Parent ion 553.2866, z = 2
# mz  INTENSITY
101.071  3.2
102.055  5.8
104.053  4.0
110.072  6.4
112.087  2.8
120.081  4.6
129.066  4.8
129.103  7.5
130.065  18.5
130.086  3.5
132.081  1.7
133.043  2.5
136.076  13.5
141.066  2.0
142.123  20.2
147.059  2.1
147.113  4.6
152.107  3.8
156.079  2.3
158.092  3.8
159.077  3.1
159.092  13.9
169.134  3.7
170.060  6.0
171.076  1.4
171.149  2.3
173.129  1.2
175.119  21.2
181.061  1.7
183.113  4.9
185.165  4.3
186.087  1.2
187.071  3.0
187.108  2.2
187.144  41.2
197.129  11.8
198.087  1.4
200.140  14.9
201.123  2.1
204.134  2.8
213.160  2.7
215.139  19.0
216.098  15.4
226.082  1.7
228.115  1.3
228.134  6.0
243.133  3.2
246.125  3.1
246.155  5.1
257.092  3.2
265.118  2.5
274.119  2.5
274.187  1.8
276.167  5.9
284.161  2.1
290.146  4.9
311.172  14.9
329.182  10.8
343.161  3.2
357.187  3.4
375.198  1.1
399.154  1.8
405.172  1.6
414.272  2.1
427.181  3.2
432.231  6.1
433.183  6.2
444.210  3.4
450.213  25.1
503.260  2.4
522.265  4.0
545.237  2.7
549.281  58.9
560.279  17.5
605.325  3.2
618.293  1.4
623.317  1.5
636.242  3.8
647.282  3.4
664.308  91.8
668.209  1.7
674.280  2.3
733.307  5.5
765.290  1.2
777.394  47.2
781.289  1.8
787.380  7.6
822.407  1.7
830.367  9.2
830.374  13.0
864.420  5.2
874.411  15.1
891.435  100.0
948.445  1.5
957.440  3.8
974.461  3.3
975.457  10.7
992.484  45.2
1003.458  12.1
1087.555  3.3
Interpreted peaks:
m/z 175.119: y1
m/z 276.167: y2
m/z 450.213: y3
m/z 549.281: y4
m/z 664.308: y5
m/z 777.394: y6
m/z 891.435: y7
m/z 992.484: y8
m/z 215.139: b2
m/z 329.182: b3
m/z 158.092: y1-NH3
m/z 433.183: y3-NH3
m/z 647.282: y5-NH3
m/z 874.411: y7-NH3
m/z 975.457: y8-NH3
m/z 197.129: b2-H2O
m/z 311.172: b3-H2O
m/z 187.144: a2
m/z 198.087: int(TN-H2O)
m/z 200.140: int(NL-CO)
m/z 216.098: int(TN)
m/z 228.134: int(NL)
m/z 343.161: int(NLD)
m/z 444.210: int(TNLD)
m/z 112.087: imm(R-NH3)
Suggested sequence: ITNLDVC[+71.0371]TR, probability 90%
Modifications: propionamide on C7
Formula: C45H80N14O16S
Mass error: -1.0 ppm
Protein match: Acetyl-CoA carboxylase, putative (Tb08.10K10.720, Q57YR7)
Residues: 1003-1011
Observed mass: 1104.559 Da

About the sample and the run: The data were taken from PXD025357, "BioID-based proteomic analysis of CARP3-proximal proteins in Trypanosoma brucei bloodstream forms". Biological source: Trypanosoma brucei. Sample conditions: material: cells; time: bloodstream form. The peptides result from digestion with trypsin. Which instrument? Q Exactive. Charge deconvolution was applied to those fragments whose charge was readable.